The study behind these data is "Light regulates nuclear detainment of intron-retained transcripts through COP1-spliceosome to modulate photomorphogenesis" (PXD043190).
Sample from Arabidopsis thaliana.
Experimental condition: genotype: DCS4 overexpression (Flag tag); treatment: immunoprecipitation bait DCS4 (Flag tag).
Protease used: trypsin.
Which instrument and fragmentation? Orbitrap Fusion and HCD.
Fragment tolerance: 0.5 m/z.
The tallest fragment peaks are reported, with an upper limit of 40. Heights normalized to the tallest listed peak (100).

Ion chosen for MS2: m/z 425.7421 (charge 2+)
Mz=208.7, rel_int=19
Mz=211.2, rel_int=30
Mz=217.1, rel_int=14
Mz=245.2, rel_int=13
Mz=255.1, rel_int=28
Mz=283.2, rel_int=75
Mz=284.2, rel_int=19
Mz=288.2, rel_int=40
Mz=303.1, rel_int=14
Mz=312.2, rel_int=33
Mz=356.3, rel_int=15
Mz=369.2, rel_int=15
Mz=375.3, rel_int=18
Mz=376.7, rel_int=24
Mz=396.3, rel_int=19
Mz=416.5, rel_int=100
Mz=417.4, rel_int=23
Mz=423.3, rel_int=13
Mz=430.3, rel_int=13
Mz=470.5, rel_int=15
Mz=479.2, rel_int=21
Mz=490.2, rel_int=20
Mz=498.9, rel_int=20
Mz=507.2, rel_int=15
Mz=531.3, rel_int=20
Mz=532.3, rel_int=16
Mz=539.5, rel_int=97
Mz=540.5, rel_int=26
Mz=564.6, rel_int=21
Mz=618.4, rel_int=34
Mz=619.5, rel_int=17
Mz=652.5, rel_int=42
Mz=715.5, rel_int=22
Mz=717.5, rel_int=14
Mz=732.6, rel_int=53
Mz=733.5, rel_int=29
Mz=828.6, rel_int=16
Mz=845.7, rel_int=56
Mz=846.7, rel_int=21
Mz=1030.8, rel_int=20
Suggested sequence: TPIIGGGVH
Certainty: secure
Mods: none | Error: -1.4 ppm | Bond coverage: 5 of 8 | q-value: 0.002 | Observed mass: 849.470 Da | Termini: one end was not made by the enzyme | Order not shown by the fragments: I4-G5, V8-H9
Labelled peaks: 255.1 = y2, 312.2 = y3 or b3, 369.2 = y4, 375.3 = y8^2, 416.5 = prec-H2O^2, 539.5 = y6, 540.5 = y6 isotope, 652.5 = y7